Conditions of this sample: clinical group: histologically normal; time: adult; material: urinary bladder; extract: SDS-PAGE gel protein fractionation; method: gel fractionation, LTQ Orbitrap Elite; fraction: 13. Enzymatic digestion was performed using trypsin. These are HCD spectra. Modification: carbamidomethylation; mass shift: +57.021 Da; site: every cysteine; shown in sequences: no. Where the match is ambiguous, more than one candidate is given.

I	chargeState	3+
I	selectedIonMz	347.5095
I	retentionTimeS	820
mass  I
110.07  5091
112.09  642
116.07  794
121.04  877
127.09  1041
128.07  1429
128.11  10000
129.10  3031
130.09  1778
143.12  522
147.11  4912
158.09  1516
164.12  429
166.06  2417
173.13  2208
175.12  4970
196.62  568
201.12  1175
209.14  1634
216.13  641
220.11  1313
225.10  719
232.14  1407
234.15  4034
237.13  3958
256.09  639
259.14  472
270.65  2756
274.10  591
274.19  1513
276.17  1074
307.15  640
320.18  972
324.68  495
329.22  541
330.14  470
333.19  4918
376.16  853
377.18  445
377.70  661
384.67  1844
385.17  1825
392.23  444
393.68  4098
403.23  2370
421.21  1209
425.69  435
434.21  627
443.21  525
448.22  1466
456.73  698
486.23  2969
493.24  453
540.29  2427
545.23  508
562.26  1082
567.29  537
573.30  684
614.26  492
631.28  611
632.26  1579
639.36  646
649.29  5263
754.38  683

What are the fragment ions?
[(175.12, "y1 +R"), (276.17, "y2 +T"), (333.19, "y3 +G"), (448.22, "y4 +D"), (562.26, "y5 +N"), (649.29, "y6 +S"), (393.68, "y7++ +H"), (443.21, "y8++ +V"), (392.23, "b3 +(+42.01)-LVH"), (196.62, "b3++"), (158.09, "y1-NH3"), (259.14, "y2-NH3"), (545.23, "y5-NH3"), (631.28, "y6-H2O"), (632.26, "y6-NH3"), (384.67, "y7-H2O++"), (385.17, "y7-NH3++"), (434.21, "y8-H2O++"), (128.11, "a1"), (209.14, "internal-VH-CO"), (225.10, "internal-HS"), (237.13, "internal-VH"), (256.09, "internal-DGT-H2O"), (274.10, "internal-DGT"), (110.07, "H immonium"), (112.09, "R-NH3 immonium")]

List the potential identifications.
(+42.01)-LVHSNDGTR
Chance of being right: 0.99
Competing matches: none found

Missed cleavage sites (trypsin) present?
Count: 0.

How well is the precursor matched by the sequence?
Error in ppm: +1.9 (calculated m/z 347.5088).

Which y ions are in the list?
y1, y2, y3, y4, y5, y6, y7 and y8.